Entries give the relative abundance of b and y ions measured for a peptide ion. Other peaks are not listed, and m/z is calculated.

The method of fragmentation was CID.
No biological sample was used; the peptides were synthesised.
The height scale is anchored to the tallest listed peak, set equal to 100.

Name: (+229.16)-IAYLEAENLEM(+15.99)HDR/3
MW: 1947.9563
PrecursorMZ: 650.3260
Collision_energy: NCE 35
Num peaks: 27
287.624 12 y4++
290.146 12 y2
343.254 12 b1
408.687 8 y6++
414.291 12 b2
427.205 29 y3
465.709 29 y7++
530.230 12 y8++
565.748 42 y9++
574.240 33 y4
577.355 67 b3
630.270 12 y10++
686.812 21 y11++
690.439 62 b4
703.283 67 y5
768.343 4 y12++
803.862 4 y13++
816.367 25 y6
819.481 100 b5
830.416 17 b12++
887.930 71 b13++
890.518 42 b6
930.410 33 y7
1019.561 33 b7
1059.452 8 y8
1130.490 8 y9
1133.604 17 b8

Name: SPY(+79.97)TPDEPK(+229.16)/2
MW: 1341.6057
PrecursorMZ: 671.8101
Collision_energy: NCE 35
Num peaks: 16
376.276 8 y1
407.729 11 y5++
428.122 7 b3
458.253 4 y6++
473.328 68 y2
529.169 63 b4
579.768 2 y7++
602.371 20 y3
626.222 3 b5
628.294 17 y8++
717.398 4 y4
741.249 13 b6
814.451 100 y5
870.292 20 b7
915.498 19 y6
1158.528 3 y7

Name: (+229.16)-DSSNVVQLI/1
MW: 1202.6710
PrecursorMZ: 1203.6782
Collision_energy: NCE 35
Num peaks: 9
345.197 2 b1
432.229 2 b2
519.261 4 b3
633.304 28 b4
732.373 55 b5
831.441 68 b6
859.488 1 y8
959.500 100 b7
1072.584 99 b8

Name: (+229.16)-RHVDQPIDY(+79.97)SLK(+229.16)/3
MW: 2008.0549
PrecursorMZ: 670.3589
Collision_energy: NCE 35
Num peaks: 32
245.184 1 y2++
262.169 13 b2++
311.703 6 b3++
369.216 99 b4++
376.276 23 y1
386.271 6 b1
433.246 44 b5++
467.728 3 y5++
481.772 10 b6++
489.360 10 y2
523.330 2 b2
524.270 9 y6++
538.314 26 b7++
572.796 11 y7++
576.392 11 y3
595.828 100 b8++
622.399 5 b3
636.826 6 y8++
694.339 3 y9++
717.342 3 b9++
737.426 25 b4
743.873 2 y10++
760.858 10 b10++
812.403 8 y11++
817.401 6 b11++
819.422 44 y4
865.484 11 b5
934.448 16 y5
962.537 3 b6
1047.532 3 y6
1075.621 2 b7
1144.585 15 y7

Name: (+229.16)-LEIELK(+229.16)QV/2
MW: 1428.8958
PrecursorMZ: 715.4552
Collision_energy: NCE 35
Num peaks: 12
343.254 33 b1
472.297 52 b2
544.332 2 y7++
585.381 37 b3
592.886 100 b6++
603.403 29 y3
656.916 53 b7++
827.508 17 b5
845.529 24 y5
958.613 34 y6
1087.656 35 y7
1184.766 3 b6

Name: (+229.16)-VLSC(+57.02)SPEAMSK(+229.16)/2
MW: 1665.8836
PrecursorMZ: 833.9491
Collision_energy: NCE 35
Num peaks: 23
329.239 46 b1
376.276 38 y1
442.323 36 b2
446.244 2 y6++
463.308 29 y2
489.760 2 y7++
529.355 25 b3
594.348 32 y3
665.385 46 y4
669.833 4 y10++
689.385 33 b4
776.417 62 b5
794.428 16 y5
873.470 1 b6
891.481 100 y6
978.513 47 y7
1002.513 35 b7
1073.550 26 b8
1138.543 38 y8
1204.590 17 b9
1225.575 68 y9
1291.622 18 b10
1338.660 67 y10

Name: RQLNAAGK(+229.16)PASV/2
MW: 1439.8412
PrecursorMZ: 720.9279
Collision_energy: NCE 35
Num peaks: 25
285.167 4 b2
356.198 4 b7++
373.208 9 y4
394.247 1 y6++
398.251 6 b3
465.285 4 y8++
512.294 9 b4
522.306 6 y9++
534.827 97 b8++
578.848 2 y10++
583.331 14 b5
618.872 36 b10++
642.877 23 y11++
654.368 21 b6
662.388 100 b11++
711.390 59 b7
730.466 3 y5
787.488 14 y6
858.525 10 y7
929.562 11 y8
1043.605 3 y9
1068.648 14 b8
1156.689 8 y10
1165.700 2 b9
1284.747 53 y11

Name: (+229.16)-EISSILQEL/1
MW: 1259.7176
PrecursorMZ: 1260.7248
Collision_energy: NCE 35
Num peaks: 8
359.213 4 b1
472.297 12 b2
559.329 15 b3
646.361 37 b4
759.445 62 b5
872.529 71 b6
1000.588 77 b7
1129.630 100 b8

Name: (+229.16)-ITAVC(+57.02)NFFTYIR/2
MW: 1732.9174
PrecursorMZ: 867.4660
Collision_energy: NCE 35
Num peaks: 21
343.254 46 b1
444.302 17 b2
451.266 2 y3
515.339 34 b3
552.314 5 y4
560.766 2 y8++
614.407 39 b4
699.382 10 y5
774.438 12 b5
846.451 10 y6
888.481 20 b6
960.494 17 y7
1035.549 20 b7
1120.524 46 y8
1182.618 12 b8
1219.593 29 y9
1283.666 10 b9
1290.630 27 y10
1391.678 100 y11
1446.729 5 b10
1559.813 20 b11